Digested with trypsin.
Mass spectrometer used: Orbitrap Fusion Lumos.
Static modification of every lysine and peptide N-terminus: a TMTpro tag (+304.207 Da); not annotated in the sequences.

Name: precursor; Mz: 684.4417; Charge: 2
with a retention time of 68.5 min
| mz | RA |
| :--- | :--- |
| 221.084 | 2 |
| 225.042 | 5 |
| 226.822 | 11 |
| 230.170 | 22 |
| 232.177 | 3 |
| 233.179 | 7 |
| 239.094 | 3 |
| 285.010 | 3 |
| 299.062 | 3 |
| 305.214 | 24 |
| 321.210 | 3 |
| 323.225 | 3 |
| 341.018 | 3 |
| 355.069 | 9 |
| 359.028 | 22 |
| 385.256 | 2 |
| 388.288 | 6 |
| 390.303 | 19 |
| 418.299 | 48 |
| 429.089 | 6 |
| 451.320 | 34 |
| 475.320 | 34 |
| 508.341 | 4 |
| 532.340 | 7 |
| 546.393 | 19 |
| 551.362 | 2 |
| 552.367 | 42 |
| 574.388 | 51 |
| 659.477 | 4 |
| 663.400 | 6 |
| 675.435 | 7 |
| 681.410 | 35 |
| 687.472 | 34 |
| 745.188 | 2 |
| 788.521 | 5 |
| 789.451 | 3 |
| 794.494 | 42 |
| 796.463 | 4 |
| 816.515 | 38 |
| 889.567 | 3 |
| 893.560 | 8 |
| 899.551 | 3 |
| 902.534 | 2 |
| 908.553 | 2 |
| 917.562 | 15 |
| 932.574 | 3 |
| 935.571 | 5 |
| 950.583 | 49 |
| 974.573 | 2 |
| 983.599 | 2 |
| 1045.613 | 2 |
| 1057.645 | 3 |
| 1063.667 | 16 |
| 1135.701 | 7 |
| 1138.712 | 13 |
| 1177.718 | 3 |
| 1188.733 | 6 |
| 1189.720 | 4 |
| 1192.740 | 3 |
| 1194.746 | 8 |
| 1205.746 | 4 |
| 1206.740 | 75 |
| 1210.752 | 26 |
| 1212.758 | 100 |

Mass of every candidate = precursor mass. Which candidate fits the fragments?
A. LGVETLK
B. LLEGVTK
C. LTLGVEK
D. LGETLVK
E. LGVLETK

LGVLETK, option E.

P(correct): 99%
Peak labels:
ion	m/z
cleaved tag	305.214
a1	390.303
b1	418.299
y1	451.320
b2	475.320
a3	546.393
y2	552.367
b3	574.388
a4	659.477
y3-H2O	663.400
prec-H2O++	675.435
y3	681.410
b4	687.472
a5	788.521
y4	794.494
b5	816.515
a6	889.567
y5	893.560
b6-H2O	899.551
b6	917.562
y6-H2O	932.574
y6	950.583